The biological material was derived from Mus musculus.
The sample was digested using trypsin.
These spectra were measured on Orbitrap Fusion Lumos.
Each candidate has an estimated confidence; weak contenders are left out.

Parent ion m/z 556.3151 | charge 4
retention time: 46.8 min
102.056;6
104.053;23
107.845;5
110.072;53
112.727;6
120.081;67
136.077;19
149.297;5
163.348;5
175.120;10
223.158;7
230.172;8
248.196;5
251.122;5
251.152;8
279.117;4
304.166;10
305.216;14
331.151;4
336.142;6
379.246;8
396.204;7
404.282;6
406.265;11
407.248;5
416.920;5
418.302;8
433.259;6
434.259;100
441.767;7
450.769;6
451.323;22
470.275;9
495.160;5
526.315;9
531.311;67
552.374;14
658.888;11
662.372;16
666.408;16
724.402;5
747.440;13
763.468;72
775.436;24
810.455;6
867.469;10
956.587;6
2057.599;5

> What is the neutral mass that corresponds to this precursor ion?
By the relation M = (m/z − 1.00728) × 4, M is 2221.231 Da.

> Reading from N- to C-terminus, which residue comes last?
Lysine, written K.

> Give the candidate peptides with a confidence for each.
[+304.2071]-EPPFMFGVLHPNTK[+304.2071] 0.99

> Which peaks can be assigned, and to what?
y1 451.323
y2 552.374
y3 666.408
y4 763.468
y5++ 450.769
y9++ 658.888
y10++ 724.402
b1 434.259
b2 531.311
b4 775.436
y5-H2O++ 441.767
a1 406.265
a4 747.440
int(LH-CO) 223.158
int(FM-CO) 251.122
int(LH) 251.152
int(FM) 279.117
int(FGV) 304.166
int(MFG) 336.142
E immonium 102.056
M immonium 104.053
H immonium 110.072
F immonium 120.081
whole tag 305.216